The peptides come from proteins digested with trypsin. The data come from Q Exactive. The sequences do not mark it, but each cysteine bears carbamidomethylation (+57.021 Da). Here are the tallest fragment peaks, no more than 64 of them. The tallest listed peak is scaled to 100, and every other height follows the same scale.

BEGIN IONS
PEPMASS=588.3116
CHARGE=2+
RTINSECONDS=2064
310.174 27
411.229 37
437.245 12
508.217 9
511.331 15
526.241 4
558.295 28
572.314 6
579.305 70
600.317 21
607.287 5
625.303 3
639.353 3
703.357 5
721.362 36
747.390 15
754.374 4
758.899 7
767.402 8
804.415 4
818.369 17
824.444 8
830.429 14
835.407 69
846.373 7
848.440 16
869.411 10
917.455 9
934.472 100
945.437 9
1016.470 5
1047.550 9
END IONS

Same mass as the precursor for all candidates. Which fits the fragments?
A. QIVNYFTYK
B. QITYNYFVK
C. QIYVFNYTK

Chosen: A (QIVNYFTYK). In terms of matched b and y ions, the counts are 7 for A, 2 for B and 3 for C.

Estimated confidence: near certain
Peak annotations: y(2)+ at 310.174, y(3)+ at 411.229, b(4)-H2O+ at 437.245, y(4)+ at 558.295, prec-H2O++ at 579.305, b(5)-H2O+ at 600.317, y(5)-H2O+ at 703.357, y(5)+ at 721.362, b(6)-H2O+ at 747.390, y(6)-NH3+ at 818.369, y(6)+ at 835.407, b(7)-H2O+ at 848.440, y(7)-NH3+ at 917.455, y(7)+ at 934.472, y(8)+ at 1047.550